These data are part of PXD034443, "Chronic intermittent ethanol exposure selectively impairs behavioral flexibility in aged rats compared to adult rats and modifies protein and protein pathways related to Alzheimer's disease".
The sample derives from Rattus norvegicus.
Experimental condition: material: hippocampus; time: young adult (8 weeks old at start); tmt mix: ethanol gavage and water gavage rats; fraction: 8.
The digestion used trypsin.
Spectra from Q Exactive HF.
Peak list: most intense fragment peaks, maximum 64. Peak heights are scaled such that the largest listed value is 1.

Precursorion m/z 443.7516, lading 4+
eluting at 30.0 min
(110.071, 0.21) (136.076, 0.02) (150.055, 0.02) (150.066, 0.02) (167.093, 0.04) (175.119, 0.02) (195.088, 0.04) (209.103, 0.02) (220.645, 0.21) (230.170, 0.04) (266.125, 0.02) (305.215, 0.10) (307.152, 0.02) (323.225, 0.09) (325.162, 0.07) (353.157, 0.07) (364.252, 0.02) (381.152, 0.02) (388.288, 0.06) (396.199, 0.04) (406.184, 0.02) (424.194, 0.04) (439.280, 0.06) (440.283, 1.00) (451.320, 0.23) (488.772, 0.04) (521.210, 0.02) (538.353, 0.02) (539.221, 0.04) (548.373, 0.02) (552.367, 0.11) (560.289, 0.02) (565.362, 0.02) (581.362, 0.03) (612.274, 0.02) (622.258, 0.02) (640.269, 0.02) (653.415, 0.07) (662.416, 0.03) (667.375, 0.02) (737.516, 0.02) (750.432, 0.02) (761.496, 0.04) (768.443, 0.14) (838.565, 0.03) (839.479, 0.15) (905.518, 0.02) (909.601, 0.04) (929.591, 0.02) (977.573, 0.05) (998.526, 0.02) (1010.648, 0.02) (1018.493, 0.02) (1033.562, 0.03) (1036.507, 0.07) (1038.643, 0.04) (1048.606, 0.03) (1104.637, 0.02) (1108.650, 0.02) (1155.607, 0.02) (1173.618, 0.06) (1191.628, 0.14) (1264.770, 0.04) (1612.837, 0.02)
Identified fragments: [(110.071, "imm H"), (136.076, "imm Y"), (167.093, "int GH-CO"), (195.088, "int GH"), (209.103, "int HA"), (266.125, "int GHA"), (305.215, "whole tag"), (353.157, "int GTGH"), (381.152, "int GHAD"), (440.283, "a(1)"), (451.320, "y(1)"), (488.772, "y(6)^2+"), (552.367, "y(2)"), (560.289, "b(8)^2+"), (581.362, "b(2)"), (653.415, "y(3)"), (750.432, "y(4)-H2O"), (768.443, "y(4)"), (839.479, "y(5)"), (1033.562, "y(7)"), (1173.618, "y(9)-H2O"), (1191.628, "y(9)")]
Candidates:
1) (+304.21)-YIGTGHADTTK(+304.21) (confidence 99%)
Modifications: a TMTpro tag on the N-terminus and a TMTpro tag on K11; Elemental formula: C66[13C]14H128N16[15N]4O24; Intensity explained: 63%; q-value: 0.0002; Protein: Splicing factor 3B subunit 5 (Sf3b5, A6JP52); Neutral mass: 1770.977 Da; Order not shown by the fragments: Y1-I2, G3-T4